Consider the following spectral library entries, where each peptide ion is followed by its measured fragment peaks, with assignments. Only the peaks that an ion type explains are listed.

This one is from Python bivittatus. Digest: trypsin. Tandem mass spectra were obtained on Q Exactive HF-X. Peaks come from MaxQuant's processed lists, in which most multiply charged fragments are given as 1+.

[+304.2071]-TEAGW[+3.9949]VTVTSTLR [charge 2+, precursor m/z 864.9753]
(158.092,13) <y1-NH3>;(175.119,85) <y1>
(271.177,11) <y2-NH3>;(288.203,10) <y2>
(305.214,52) <tag ion>;(378.267,11) <a1>
(406.262,48) <b1>;(476.283,11) <y4>
(535.305,44) <b2>;(577.332,22) <y5>
(606.342,29) <b3>;(663.363,16) <b4>
(676.398,11) <y6>;(777.447,30) <y7>
(853.437,56) <b5>;(876.514,16) <y8>
(952.506,34) <b6>;(1035.543,31) <b7-H2O>
(1049.563,58) <y9-NH3>;(1053.556,18) <b7>
(1066.591,12) <y9>;(1123.612,43) <y10>
(1152.624,10) <b8>;(1194.649,70) <y11>
(1323.692,56) <y12>;(1728.944,999) <parent>
How sure: 0.90

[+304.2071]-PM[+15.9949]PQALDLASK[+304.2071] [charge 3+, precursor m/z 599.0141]
(157.134,49) <int(AL-CO)>;(185.128,34) <int(AL)>
(198.124,28) <int(PQ-CO)>;(201.123,50) <int(LD-CO)>
(226.119,296) <int(PQ)>;(229.118,38) <int(LD)>
(297.156,104) <int(PQA)>;(300.156,44) <int(ALD)>
(305.214,155) <tag ion>;(451.320,348) <y1>
(485.305,149) <b2-CH4SO>;(525.267,136) <int(PQALD)>
(538.352,431) <y2>;(549.303,999) <b2>
(591.378,27) <y3-H2O>;(609.389,299) <y3>
(710.417,32) <b4-CH4SO>;(722.473,85) <y4>
(746.418,31) <a4>;(774.413,246) <b4>
(837.500,94) <y5>;(845.451,396) <b5>
(1009.563,85) <b7-CH4SO>
How sure: 0.85
Next best: [+304.2071]-P[+15.9949]MPQALDLASK[+304.2071] (0.15)

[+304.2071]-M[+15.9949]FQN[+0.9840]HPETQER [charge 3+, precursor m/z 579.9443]
(110.072,463) <immonium H>;(112.087,15) <immonium R-NH3>
(120.081,51) <immonium F>;(158.093,27) <y1-NH3>
(175.119,165) <y1>;(199.108,24) <int(PE-CO)>
(225.098,48) <int(N[+0.9840]H-CO)>;(227.103,27) <int(PE)>
(235.119,15) <int(HP)>;(253.093,19) <int(N[+0.9840]H)>
(304.162,17) <y2>;(305.214,27) <tag ion>
(432.220,20) <y3>;(439.709,14) <y7-H2O(2+)>
(452.250,72) <b1>;(456.209,15) <int(PETQ)>
(516.242,12) <y4-NH3>;(533.268,143) <y4>
(535.320,50) <b2-CH4SO>;(585.252,18) <int(PETQE)>
(599.320,35) <b2>;(662.310,102) <y5>
(663.378,43) <b3-CH4SO>;(727.378,17) <b3>
(741.353,28) <y6-H2O>;(742.336,20) <y6-NH3>
(759.363,999) <y6>;(778.406,270) <b4-CH4SO>
(842.404,102) <b4>;(896.421,100) <y7>
(915.465,67) <b5-CH4SO>;(1011.451,48) <y8>
(1139.509,20) <y9>;(1141.559,19) <b7-CH4SO>
How sure: 0.99

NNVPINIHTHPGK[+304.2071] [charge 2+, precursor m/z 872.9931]
(110.072,22) <immonium H>;(183.149,31) <int(PI-CO)>
(201.098,28) <a2>;(211.144,27) <int(PI)>
(212.067,93) <b2-NH3>;(229.093,551) <b2>
(239.114,31) <int(HT)>;(300.167,23) <a3>
(310.151,19) <b3-H2O>;(311.135,28) <b3-NH3>
(325.187,191) <int(PIN)>;(328.162,216) <b3>
(438.271,92) <int(PINI)>;(451.320,98) <y1>
(508.342,173) <y2>;(575.331,67) <int(PINIH)>
(605.394,999) <y3>;(676.378,44) <int(PINIHT)>
(724.443,111) <y4-H2O>;(742.454,175) <y4>
(748.399,35) <b7-NH3>;(765.426,63) <b7>
(843.501,186) <y5>;(863.987,31) <parent-H2O(2+)>
(885.458,24) <b8-NH3>;(902.484,56) <b8>
(962.549,76) <y6-H2O>;(980.560,286) <y6>
(985.521,31) <b9-H2O>;(986.509,29) <b9-NH3>
(1003.533,60) <b9>;(1093.645,47) <y7>
(1112.598,41) <a10>;(1122.581,32) <b10-H2O>
(1123.570,32) <b10-NH3>;(1140.592,95) <b10>
(1207.687,109) <y8>;(1320.772,27) <y9>
(1399.810,146) <y10-H2O>;(1417.824,696) <y10>
(1516.892,49) <y11>
How sure: 0.99

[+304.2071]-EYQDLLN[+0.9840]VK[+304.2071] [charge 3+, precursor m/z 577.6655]
(136.076,113) <immonium Y>;(199.180,17) <int(LL-CO)>
(201.123,62) <int(DL-CO)>;(227.175,10) <int(LL)>
(229.118,58) <int(DL)>;(244.093,43) <int(QD)>
(292.129,21) <int(YQ)>;(305.214,67) <tag ion>
(342.202,17) <int(DLL)>;(406.262,21) <a1>
(407.156,35) <int(YQD)>;(434.257,309) <b1>
(451.320,537) <y1>;(550.388,240) <y2>
(569.324,21) <a2>;(579.310,31) <b2-H2O>
(597.320,198) <b2>;(647.404,29) <y3-H2O>
(665.415,310) <y3>;(697.384,15) <a3>
(725.379,134) <b3>;(760.487,11) <y4-H2O>
(778.499,83) <y4>;(823.378,27) <b4-NH3>
(840.406,999) <b4>;(925.495,21) <a5>
(936.460,12) <b5-NH3>;(953.489,194) <b5>
(1181.600,45) <b7>
How sure: 0.99